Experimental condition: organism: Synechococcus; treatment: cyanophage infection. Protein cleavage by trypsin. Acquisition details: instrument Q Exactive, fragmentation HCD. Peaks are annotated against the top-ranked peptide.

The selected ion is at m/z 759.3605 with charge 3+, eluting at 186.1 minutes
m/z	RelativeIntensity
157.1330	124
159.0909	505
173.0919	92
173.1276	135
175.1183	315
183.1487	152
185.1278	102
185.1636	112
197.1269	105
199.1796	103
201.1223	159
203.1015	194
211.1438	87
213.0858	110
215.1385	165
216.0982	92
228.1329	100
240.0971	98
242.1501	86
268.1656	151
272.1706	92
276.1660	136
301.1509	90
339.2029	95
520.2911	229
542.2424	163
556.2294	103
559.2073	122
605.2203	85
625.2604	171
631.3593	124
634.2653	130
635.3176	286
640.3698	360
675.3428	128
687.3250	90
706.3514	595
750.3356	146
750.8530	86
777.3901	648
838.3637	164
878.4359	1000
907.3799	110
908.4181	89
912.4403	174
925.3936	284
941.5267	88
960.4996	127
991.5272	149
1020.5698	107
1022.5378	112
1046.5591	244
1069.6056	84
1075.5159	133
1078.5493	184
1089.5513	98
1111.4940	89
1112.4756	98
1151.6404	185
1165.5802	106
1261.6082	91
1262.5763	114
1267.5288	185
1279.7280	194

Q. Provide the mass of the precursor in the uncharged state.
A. Multiplying (m/z − 1.00728) by 3 gives a neutral mass of 2275.060 Da.

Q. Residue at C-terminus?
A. Residue: arginine (R).

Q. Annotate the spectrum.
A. a2 (157.1330) | imm(W) (159.0909) | int(TA) (173.0919) | int(SL-CO) (173.1276) | y1 (175.1183) | b2 (185.1278) | int(LT-H2O) (197.1269) | int(SL) (201.1223) | int(LT) (215.1385) | int(LQ) (242.1501) | y2 (276.1660) | y4 (520.2911) | b12-H2O²⁺ (634.2653) | y5 (635.3176) | y6 (706.3514) | b14²⁺ (750.3356) | y7 (777.3901) | b8 (838.3637) | y8 (878.4359) | b9-H2O (907.3799) | b9 (925.3936) | y9 (991.5272) | y10 (1078.5493) | b10 (1111.4940) | y11 (1165.5802) | b12-H2O (1267.5288)

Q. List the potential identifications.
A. {"ALQDHSADSWSSLTAADLMTR": "secure, 99%"}

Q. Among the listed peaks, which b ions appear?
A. b2, b8, b9, b10 and b14.

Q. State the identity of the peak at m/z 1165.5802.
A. Ion y11 is the peak at m/z 1165.5802: the last 11 residues (SSLTAADLMTR), charge 1+.

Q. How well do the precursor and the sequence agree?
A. theoretical_mz=759.3586; error=+2.5 ppm.

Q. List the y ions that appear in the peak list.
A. y1, y2, y4, y5, y6, y7, y8, y9, y10 and y11.